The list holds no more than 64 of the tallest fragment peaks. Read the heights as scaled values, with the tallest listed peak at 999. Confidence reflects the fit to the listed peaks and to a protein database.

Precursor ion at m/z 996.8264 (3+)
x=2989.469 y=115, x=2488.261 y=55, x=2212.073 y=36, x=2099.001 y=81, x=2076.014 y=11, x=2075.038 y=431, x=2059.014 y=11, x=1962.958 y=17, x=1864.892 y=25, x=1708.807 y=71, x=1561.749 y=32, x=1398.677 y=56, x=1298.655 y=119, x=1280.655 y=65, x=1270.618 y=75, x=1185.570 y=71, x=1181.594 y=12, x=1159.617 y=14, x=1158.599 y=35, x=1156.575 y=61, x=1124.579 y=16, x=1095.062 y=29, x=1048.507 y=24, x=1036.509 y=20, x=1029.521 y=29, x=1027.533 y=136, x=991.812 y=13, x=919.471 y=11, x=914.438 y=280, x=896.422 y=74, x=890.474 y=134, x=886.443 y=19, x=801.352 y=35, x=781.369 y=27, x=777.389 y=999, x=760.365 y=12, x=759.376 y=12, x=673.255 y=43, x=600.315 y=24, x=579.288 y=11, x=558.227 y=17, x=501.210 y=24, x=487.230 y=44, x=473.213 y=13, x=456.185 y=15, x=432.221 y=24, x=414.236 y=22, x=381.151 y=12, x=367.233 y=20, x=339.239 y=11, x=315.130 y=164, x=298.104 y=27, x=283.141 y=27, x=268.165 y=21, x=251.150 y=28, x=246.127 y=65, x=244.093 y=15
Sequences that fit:
  ANEWGDKIPIGVFYQNEHIPTFQER | 0.99
Mods: none
Calculated mass: 2987.4566 Da
Cleavages seen: 18 of 24
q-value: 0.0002
Measured neutral mass: 2987.457 Da
Residues whose order the peaks leave open: A1-E3, P9-I10, P20-T21, Q23-R25
Assignments:
x=2989.469 y=115 [?], x=2488.261 y=55 [y21], x=2212.073 y=36 [b19], x=2099.001 y=81 [b18], x=2076.014 y=11 [?], x=2075.038 y=431 [y17], x=2059.014 y=11 [?], x=1962.958 y=17 [?], x=1864.892 y=25 [y15], x=1708.807 y=71 [y13], x=1561.749 y=32 [y12], x=1398.677 y=56 [y11], x=1298.655 y=119 [?], x=1280.655 y=65 [b12], x=1270.618 y=75 [y10], x=1185.570 y=71 [?], x=1181.594 y=12 [b11], x=1159.617 y=14 [?], x=1158.599 y=35 [y19++], x=1156.575 y=61 [y9], x=1124.579 y=16 [b10], x=1095.062 y=29 [?], x=1048.507 y=24 [?], x=1036.509 y=20 [?], x=1029.521 y=29 [?], x=1027.533 y=136 [y8], x=991.812 y=13 [?], x=919.471 y=11 [?], x=914.438 y=280 [b8], x=896.422 y=74 [b8-H2O], x=890.474 y=134 [y7], x=886.443 y=19 [a8], x=801.352 y=35 [b7], x=781.369 y=27 [y12++], x=777.389 y=999 [y6], x=760.365 y=12 [y6-NH3], x=759.376 y=12 [y6-H2O], x=673.255 y=43 [b6], x=600.315 y=24 [?], x=579.288 y=11 [y4], x=558.227 y=17 [b5], x=501.210 y=24 [b4], x=487.230 y=44 [int WGDK], x=473.213 y=13 [a4], x=456.185 y=15 [?], x=432.221 y=24 [y3], x=414.236 y=22 [int GDKI], x=381.151 y=12 [int NEH], x=367.233 y=20 [int PIGV], x=339.239 y=11 [int KIP], x=315.130 y=164 [b3], x=298.104 y=27 [b3-NH3], x=283.141 y=27 [?], x=268.165 y=21 [int PIG], x=251.150 y=28 [int HI], x=246.127 y=65 [?], x=244.093 y=15 [int NE]

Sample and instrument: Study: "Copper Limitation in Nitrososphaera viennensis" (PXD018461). Species of origin: Nitrososphaera viennensis EN76. The digestion used trypsin. The measurements were made on Q Exactive Plus. Note that fragments of known charge are reported as if singly charged.